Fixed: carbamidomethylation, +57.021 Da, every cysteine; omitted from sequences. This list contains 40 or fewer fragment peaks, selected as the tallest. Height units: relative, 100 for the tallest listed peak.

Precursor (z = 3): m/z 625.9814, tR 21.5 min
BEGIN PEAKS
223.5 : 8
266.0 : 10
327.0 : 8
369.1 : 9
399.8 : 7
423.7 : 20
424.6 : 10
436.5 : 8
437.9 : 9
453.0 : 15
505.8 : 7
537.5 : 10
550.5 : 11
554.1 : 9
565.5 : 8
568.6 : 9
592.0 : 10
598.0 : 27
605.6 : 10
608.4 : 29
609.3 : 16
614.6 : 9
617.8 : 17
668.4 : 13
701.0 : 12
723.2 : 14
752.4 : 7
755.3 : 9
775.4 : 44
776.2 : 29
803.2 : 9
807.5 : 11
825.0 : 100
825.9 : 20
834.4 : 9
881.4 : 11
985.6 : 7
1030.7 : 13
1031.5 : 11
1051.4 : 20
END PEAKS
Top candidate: NLVSEKEDDLKEETAR
How sure: 90%
Modified residues: none
Molecular formula: C77H130N22O32
Monoisotopic mass: 1874.9222 Da
Bonds covered: 5 of 15
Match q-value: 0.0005
Neutral mass: 1874.922 Da
Annotation: {"b3": 327.0, "y7^2+": 423.7, "y14^3+": 550.5, "b12^2+": 701.0, "y13^2+": 775.4, "y14^2+": 825.0, "y15^2+": 881.4}

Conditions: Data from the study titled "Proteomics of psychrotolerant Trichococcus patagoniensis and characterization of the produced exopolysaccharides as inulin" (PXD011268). Biological source: Trichococcus patagoniensis. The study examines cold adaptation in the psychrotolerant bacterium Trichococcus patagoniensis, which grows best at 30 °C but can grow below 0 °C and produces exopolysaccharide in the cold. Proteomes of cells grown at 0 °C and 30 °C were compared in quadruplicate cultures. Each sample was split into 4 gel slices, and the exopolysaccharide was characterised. Experimental condition: strain: DSM 18806T; material: cells; treatment: growth at 30 °C; extract: French press lysate, in-gel tryptic digest; fraction: gel slice d. Proteins were proteolysed with trypsin. The spectra come from LTQ Orbitrap, and fragmentation was by CID. The fragment scans are low resolution (about ±0.5 m/z).